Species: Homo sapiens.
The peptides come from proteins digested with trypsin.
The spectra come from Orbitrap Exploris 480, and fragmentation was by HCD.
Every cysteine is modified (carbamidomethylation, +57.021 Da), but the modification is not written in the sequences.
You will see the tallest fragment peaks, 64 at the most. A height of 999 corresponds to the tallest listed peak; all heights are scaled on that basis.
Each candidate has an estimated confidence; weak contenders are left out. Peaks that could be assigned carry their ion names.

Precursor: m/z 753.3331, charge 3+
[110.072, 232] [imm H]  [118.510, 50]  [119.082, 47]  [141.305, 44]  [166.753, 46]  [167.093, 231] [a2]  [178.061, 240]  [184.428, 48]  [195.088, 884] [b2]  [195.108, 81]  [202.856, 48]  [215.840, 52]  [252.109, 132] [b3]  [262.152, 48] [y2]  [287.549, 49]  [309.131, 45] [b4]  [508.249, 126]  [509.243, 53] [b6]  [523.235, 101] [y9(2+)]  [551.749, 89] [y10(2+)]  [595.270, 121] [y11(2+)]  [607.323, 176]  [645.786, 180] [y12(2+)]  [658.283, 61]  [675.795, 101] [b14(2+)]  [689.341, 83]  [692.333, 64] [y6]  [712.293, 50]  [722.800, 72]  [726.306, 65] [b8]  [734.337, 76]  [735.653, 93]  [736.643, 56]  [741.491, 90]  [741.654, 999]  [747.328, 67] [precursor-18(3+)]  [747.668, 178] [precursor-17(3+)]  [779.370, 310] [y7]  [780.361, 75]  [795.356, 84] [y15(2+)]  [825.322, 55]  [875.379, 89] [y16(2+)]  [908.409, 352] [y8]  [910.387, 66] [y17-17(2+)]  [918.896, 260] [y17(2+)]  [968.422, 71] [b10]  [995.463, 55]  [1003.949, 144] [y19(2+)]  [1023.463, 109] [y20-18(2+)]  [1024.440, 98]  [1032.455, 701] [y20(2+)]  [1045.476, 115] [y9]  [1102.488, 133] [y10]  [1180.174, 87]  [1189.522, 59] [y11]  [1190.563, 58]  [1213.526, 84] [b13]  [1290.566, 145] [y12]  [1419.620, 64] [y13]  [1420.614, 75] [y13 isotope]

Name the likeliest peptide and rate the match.
GHGGLSCGLETSGHESNSTQSR - very high

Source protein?
Filaggrin-2 (FLG2, Q5D862), residues 236 to 257.